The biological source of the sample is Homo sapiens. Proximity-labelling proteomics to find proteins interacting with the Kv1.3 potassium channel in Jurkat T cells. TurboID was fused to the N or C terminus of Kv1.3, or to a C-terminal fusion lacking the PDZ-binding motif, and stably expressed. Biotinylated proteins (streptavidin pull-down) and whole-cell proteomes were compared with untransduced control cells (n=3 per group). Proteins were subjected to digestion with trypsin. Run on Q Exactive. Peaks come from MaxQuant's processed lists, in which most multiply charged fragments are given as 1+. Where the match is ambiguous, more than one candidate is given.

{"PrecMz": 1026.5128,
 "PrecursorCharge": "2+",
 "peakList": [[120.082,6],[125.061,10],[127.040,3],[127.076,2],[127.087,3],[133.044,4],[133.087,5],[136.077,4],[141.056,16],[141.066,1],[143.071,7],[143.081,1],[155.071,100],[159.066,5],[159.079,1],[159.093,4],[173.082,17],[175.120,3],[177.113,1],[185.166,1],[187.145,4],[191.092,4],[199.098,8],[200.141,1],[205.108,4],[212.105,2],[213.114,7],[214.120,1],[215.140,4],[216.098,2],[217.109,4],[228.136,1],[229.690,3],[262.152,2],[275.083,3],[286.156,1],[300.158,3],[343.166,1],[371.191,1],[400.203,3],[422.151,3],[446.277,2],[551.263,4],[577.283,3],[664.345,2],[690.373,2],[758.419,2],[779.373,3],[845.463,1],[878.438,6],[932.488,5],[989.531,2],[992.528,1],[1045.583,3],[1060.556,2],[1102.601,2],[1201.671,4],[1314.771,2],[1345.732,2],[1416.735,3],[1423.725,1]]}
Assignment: TLC[+57.0215]NFAGDLAAEVITEAEK
Certainty: medium
Runners-up: none in contention
Measured neutral mass: 2051.011 Da
Fragment annotation:
- imm. F, 120.082
- imm. C(cam), 133.044
- a2, 187.145
- b2, 215.140
- y5, 577.283
- y14, 1416.735
- y6, 690.373
- y13-H2O²⁺, 664.345
- y9, 989.531
- y10, 1060.556